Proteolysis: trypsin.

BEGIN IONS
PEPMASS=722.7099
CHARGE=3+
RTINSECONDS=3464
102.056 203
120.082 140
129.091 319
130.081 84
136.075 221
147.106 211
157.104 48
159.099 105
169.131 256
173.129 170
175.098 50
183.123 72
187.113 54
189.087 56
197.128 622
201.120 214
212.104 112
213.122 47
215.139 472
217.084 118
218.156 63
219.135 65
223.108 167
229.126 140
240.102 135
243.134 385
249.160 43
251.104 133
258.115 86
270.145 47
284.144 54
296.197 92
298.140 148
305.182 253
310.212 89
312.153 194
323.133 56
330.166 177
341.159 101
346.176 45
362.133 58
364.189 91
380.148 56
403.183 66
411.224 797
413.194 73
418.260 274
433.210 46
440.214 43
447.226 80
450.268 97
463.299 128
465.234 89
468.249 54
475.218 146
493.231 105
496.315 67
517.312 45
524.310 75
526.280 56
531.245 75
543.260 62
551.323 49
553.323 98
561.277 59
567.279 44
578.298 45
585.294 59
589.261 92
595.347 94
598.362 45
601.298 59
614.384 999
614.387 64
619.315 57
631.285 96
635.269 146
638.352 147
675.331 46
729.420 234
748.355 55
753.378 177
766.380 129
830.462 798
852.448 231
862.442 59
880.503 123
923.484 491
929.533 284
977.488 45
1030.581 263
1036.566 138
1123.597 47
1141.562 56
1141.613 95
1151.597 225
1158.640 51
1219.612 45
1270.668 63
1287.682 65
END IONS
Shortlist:
#1 LESYISSVEQTVTDPVLSAK (prob. 99%)
Mods: none | Calculated monoisotopic mass: 2165.1103 Da | Mass error: -1.1 ppm | Explained intensity: 31% | Bonds covered: 11 of 19 | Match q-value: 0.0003 | Neutral mass: 2165.108 Da
Assignments:
y8 830.462
a2 215.139
b2 243.134
y9 929.533
y10 1030.581
y3 305.182
y7 729.420
immonium Y 136.075
immonium E 102.056
b3-H2O 312.153
b3 330.166
b4-H2O 475.218
b4 493.231
y11-NH3 1141.613
int SYI 364.189
int PVL 310.212
a4 465.234
int SSVE 403.183
y12 1287.682
y6 614.387
int ESY-H2O 362.133
int ESY 380.148
y11 1158.640
b6-H2O 675.331
int SYI-H2O 346.176